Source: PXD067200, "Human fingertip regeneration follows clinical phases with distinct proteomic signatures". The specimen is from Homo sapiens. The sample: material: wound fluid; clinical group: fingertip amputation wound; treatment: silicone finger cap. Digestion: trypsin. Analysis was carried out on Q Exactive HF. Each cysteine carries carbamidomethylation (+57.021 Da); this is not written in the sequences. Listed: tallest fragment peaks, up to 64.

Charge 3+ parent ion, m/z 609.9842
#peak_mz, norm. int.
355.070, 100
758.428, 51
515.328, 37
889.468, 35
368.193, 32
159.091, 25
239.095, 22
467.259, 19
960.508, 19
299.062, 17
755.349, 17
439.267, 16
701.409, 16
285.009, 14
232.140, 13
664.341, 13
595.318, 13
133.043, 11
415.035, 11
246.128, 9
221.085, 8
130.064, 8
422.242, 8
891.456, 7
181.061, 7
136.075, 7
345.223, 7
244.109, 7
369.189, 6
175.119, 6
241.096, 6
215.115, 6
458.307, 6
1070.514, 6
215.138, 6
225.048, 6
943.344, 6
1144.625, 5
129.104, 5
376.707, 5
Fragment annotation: {"y1": 175.119, "y2": 232.140, "y3": 345.223, "y4": 458.307, "y5": 515.328, "y6": 701.409, "y7": 758.428, "y8": 889.468, "y9": 960.508, "b4": 368.193, "b5": 467.259, "b6": 595.318, "b7": 755.349, "b10": 1070.514, "y2-NH3": 215.115, "a5": 439.267, "int GW": 244.109, "imm. C(cam)": 133.043, "imm. W": 159.091}
Candidate: [Delta:H(2)C(2)]-LGNGVQCLAMGWGLLGR
How sure: 85%
Not ruled out: none
Mods: an acetaldehyde adduct on the N-terminus
Monoisotopic mass: 1826.9284 Da
Mass error: +1.3 ppm
Observed mass: 1826.931 Da